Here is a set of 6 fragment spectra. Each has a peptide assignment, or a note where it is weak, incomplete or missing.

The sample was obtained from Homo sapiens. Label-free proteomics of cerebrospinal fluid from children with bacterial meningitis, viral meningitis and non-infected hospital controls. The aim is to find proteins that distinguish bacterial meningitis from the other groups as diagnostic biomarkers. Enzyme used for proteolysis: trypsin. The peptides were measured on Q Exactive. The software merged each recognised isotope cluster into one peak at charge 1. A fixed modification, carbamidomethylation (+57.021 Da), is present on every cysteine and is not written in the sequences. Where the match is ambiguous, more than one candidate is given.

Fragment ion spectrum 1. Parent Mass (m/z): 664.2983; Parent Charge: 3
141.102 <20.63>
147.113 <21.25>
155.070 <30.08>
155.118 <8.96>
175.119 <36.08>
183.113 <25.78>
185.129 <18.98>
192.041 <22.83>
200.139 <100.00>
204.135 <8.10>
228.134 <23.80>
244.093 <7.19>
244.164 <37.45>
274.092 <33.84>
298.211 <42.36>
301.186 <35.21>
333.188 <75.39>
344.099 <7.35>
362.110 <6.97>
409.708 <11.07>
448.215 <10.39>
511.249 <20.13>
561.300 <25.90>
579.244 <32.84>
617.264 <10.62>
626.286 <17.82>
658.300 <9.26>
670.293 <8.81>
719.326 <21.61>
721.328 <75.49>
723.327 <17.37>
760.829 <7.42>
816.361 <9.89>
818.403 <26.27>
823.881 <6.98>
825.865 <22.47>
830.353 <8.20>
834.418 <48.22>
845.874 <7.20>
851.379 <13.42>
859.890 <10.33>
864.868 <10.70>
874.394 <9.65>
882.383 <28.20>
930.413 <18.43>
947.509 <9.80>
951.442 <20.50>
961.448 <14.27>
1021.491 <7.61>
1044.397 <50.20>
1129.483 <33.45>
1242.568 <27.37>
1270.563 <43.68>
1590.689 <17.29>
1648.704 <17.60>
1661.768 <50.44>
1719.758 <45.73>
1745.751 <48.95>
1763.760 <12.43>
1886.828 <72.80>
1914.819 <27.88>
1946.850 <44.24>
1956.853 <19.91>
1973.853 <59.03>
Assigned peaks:
| m/z | ion |
|---|---|
| 175.119 | y1 |
| 200.139 | a2 |
| 228.134 | b2 |
| 333.188 | y3 |
| 448.215 | y4 |
| 561.300 | y5 |
| 579.244 | b9++ |
| 626.286 | y15+++ |
| 658.300 | precursor-H2O+++ |
| 721.328 | y6 |
| 816.361 | y13-H2O++ |
| 834.418 | y7 |
| 882.383 | y14++ |
| 930.413 | y15-NH3++ |
| 1044.397 | b8 |
| 1242.568 | a10 |
| 1270.563 | b10 |
| 1745.751 | y14-H2O |
| 1763.760 | y14 |
Top hit: NLNEKDYELLCLDGTR + a calcium ion in place of two protons (+37.947 Da) (site open)
Chance of being right: 90%

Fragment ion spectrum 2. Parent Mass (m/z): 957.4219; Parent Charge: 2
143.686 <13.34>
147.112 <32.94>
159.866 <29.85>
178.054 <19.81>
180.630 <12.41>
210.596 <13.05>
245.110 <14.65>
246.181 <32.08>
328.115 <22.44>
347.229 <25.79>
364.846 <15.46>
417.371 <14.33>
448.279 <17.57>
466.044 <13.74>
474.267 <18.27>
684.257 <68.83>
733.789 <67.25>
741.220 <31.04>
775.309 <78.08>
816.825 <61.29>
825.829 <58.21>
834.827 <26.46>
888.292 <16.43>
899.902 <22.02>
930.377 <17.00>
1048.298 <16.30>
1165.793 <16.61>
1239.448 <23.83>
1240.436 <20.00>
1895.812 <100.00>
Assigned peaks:
| m/z | ion |
|---|---|
| 147.112 | y1 |
| 246.181 | y2 |
| 347.229 | y3 |
| 448.279 | y4 |
| 684.257 | b11++ |
| 733.789 | b12++ |
| 741.220 | b6 |
| 775.309 | b13-H2O++ |
| 825.829 | b14-H2O++ |
| 834.827 | b14++ |
| 888.292 | b7 |
| 1239.448 | b10 |
Top hit: DTEEEDFHVDQVTTVK, carrying a sodium ion in place of a proton (+21.982 Da) at an undetermined site
Chance of being right: 90%

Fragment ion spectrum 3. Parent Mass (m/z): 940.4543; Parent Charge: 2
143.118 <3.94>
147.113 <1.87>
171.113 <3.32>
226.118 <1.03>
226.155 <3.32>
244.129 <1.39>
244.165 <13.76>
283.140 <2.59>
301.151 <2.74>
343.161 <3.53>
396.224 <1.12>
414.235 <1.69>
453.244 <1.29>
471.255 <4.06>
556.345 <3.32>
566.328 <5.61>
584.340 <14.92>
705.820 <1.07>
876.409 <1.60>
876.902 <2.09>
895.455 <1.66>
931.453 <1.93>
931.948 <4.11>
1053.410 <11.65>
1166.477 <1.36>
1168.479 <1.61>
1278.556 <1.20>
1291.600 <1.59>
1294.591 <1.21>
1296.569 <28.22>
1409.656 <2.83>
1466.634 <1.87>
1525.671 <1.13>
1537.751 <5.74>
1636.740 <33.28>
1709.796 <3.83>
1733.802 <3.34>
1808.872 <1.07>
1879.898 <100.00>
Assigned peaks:
| m/z | ion |
|---|---|
| 143.118 | a2 |
| 147.113 | y1 |
| 171.113 | b2 |
| 226.155 | y2-H2O |
| 244.129 | DK internal |
| 244.165 | y2 |
| 301.151 | GDK internal |
| 343.161 | b4 |
| 414.235 | GDKL internal |
| 453.244 | b5-H2O |
| 471.255 | b5 |
| 556.345 | a6 |
| 566.328 | b6-H2O |
| 584.340 | b6 |
| 931.453 | precursor-H2O++ |
| 931.948 | precursor-NH3++ |
| 1278.556 | y11-H2O |
| 1291.600 | b12 |
| 1296.569 | y11 |
| 1409.656 | y12 |
| 1537.751 | y13 |
| 1636.740 | b15 |
| 1709.796 | y15 |
| 1733.802 | b16 |
| 1808.872 | y16 |
| 1879.898 | precursor |
Top hit: AVGDKLPECEAVCGKPK and a sodium ion in place of a proton (+21.982 Da), position not fixed by the fragments
Chance of being right: 90%

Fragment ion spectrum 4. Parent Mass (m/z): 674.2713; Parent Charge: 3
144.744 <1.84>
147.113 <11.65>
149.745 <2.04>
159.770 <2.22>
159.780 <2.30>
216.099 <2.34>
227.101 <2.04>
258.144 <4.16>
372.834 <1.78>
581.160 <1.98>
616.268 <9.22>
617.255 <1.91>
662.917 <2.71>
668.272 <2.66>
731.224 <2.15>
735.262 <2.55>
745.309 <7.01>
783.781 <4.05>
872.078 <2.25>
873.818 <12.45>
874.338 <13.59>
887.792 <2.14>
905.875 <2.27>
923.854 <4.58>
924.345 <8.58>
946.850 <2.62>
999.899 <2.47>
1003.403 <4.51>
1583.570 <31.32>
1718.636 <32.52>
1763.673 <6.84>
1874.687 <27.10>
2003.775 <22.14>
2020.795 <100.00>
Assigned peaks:
| m/z | ion |
|---|---|
| 147.113 | y1 |
| 216.099 | b2 |
| 258.144 | y2-NH3 |
| 616.268 | b5 |
| 668.272 | precursor-H2O+++ |
| 735.262 | b12++ |
| 745.309 | b6 |
| 783.781 | b13-NH3++ |
| 873.818 | b14++ |
| 1003.403 | b8 |
| 1583.570 | b13 |
| 1874.687 | b15 |
| 2020.795 | precursor |
Top hit: SQREDEEEEEGENYQK + a sodium ion in place of a proton (+21.982 Da) (site open)
Chance of being right: 90%

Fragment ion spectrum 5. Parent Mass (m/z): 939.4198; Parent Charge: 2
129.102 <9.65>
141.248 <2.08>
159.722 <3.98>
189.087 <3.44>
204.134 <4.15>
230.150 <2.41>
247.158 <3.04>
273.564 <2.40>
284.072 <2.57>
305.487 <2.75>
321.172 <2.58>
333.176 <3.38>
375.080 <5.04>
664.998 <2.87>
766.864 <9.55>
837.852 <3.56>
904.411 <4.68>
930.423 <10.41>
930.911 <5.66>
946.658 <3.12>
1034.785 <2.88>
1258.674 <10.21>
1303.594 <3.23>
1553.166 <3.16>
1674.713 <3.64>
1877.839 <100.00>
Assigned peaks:
| m/z | ion |
|---|---|
| 129.102 | y1-H2O |
| 189.087 | a2 |
| 204.134 | y2 |
| 333.176 | y3 |
| 766.864 | y14++ |
| 837.852 | b15++ |
| 930.423 | precursor-H2O++ |
| 930.911 | precursor-NH3++ |
| 1674.713 | b15 |
| 1877.839 | precursor |
Top hit: SEETKENEGFTVTAEGK + a sodium ion in place of a proton (+21.982 Da) (site open)
Chance of being right: 40%
Other candidates: other, 60%

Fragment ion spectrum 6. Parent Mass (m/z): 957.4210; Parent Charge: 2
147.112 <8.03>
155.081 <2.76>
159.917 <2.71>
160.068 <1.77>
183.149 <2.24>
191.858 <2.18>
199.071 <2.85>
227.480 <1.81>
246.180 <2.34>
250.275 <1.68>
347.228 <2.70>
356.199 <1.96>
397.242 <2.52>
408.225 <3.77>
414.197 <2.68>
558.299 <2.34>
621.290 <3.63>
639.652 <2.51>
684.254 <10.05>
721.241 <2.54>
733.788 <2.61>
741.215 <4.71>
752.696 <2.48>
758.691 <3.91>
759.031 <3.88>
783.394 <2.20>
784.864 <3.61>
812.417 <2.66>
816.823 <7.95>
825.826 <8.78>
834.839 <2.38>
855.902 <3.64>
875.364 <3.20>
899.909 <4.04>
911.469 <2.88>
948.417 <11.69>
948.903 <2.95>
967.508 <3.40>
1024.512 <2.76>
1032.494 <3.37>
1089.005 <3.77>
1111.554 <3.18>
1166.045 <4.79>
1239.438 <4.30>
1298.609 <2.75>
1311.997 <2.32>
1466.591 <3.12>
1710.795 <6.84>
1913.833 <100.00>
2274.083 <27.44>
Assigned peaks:
| m/z | ion |
|---|---|
| 147.112 | y1 |
| 199.071 | b2-H2O |
| 246.180 | y2 |
| 347.228 | y3 |
| 684.254 | b11++ |
| 733.788 | b12++ |
| 784.864 | y13++ |
| 812.417 | y7 |
| 825.826 | b14-H2O++ |
| 834.839 | b14++ |
| 875.364 | b15-H2O++ |
| 899.909 | y15++ |
| 911.469 | y8 |
| 948.417 | precursor-H2O++ |
| 948.903 | precursor-NH3++ |
| 1239.438 | b10 |
| 1466.591 | b12 |
| 1913.833 | precursor |
Top hit: DTEEEDFHVDQVTTVK with a sodium ion in place of a proton (+21.982 Da) (unlocalised)
Chance of being right: 90%